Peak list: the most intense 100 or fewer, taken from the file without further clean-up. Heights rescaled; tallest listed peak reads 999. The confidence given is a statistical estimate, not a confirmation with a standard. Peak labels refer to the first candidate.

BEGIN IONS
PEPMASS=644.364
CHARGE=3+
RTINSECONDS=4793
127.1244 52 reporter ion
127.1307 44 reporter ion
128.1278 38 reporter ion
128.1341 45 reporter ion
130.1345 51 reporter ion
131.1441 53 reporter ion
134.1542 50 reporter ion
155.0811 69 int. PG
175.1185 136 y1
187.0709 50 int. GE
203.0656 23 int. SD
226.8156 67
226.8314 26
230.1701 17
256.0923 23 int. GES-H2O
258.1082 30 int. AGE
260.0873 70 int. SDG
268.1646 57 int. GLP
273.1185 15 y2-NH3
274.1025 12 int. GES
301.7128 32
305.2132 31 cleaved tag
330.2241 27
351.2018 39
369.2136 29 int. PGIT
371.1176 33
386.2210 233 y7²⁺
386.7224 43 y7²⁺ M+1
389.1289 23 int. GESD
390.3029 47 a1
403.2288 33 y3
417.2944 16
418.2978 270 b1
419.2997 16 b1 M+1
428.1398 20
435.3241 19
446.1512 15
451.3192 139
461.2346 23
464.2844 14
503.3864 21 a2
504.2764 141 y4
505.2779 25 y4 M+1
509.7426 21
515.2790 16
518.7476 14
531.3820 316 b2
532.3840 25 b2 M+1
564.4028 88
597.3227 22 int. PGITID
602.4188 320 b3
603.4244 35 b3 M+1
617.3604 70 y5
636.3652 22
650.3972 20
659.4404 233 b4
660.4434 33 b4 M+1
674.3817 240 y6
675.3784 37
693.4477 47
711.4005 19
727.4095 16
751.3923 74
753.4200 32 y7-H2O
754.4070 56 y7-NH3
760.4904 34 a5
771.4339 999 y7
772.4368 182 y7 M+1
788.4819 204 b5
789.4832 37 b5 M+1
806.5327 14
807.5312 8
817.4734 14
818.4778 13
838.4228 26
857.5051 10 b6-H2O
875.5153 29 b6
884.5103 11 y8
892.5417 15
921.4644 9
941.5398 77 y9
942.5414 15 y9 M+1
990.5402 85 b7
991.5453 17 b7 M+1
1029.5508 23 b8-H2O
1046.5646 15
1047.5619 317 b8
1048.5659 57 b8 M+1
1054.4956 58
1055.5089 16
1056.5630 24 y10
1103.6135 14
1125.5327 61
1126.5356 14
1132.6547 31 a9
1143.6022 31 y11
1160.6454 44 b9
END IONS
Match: (tmtpro)-LIAGESDGLPGITIDR (confidence 0.99)
Mods: a TMTpro tag on the N-terminus; Explained intensity: 82%; Measured neutral mass: 1930.070 Da; Order not fixed by the main ion series: I14-D15

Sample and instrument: The peptides come from proteins digested with trypsin. Analysis was carried out on Orbitrap Fusion Lumos.